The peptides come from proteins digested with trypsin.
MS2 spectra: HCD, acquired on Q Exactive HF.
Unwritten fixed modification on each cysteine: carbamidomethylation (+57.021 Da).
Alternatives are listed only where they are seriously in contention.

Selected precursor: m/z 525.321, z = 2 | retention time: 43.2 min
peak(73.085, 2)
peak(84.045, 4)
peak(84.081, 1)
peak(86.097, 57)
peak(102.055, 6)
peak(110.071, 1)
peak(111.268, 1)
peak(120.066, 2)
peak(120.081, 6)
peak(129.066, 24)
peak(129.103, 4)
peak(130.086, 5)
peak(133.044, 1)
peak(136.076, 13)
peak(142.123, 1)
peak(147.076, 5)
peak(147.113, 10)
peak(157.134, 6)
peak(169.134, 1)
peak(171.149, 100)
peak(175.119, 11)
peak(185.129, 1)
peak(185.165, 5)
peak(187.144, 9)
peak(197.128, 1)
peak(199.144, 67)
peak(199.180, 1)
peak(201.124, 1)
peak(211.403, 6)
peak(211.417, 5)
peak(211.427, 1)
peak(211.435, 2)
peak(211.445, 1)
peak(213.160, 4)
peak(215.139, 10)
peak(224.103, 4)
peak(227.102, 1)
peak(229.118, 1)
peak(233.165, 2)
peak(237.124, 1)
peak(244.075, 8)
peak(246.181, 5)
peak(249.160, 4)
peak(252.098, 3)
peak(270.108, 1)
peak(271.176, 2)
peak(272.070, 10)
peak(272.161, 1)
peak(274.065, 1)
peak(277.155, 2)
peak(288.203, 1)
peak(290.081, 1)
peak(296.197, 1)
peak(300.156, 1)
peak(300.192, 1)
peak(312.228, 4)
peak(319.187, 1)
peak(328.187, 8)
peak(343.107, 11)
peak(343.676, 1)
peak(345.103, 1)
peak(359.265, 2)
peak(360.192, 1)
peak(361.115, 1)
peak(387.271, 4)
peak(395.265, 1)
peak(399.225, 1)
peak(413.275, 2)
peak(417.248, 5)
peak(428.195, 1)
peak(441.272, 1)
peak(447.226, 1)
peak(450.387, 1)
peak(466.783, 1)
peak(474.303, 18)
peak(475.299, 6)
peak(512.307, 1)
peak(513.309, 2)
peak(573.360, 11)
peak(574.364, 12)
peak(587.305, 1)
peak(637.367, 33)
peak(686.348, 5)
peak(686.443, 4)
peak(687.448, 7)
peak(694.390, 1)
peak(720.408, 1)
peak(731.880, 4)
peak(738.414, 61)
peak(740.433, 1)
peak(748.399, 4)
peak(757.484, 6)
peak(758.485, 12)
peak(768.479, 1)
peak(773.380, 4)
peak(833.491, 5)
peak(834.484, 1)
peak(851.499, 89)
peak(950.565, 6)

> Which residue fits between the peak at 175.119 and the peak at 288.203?
gap=113.084; residue=leucine or isoleucine (L/I); residue mass=113.084

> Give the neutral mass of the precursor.
Take the m/z, subtract 1.00728, multiply what remains by 2, and you get 1048.627 Da.

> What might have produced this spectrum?
VVLTYSVLR
Match confidence: firm
Other contenders: none found

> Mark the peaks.
86.10 -> imm(L/I) | 136.08 -> imm(Y) | 171.15 -> a2 | 175.12 -> y1 | 185.17 -> VL-CO internal | 187.14 -> LT-CO internal | 197.13 -> LT-H2O internal | 199.14 -> b2 | 213.16 -> VL internal | 215.14 -> LT internal | 271.18 -> y2-NH3 | 288.20 -> y2 | 300.19 -> SVL internal | 312.23 -> b3 | 319.19 -> y5^2 | 387.27 -> y3 | 395.27 -> b4-H2O | 413.28 -> b4 | 417.25 -> y7-H2O^2 | 466.78 -> y8-H2O^2 | 474.30 -> y4 | 637.37 -> y5 | 720.41 -> y6-H2O | 738.41 -> y6 | 833.49 -> y7-H2O | 851.50 -> y7 | 950.57 -> y8

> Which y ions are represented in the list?
y1, y2, y3, y4, y5, y6, y7 and y8.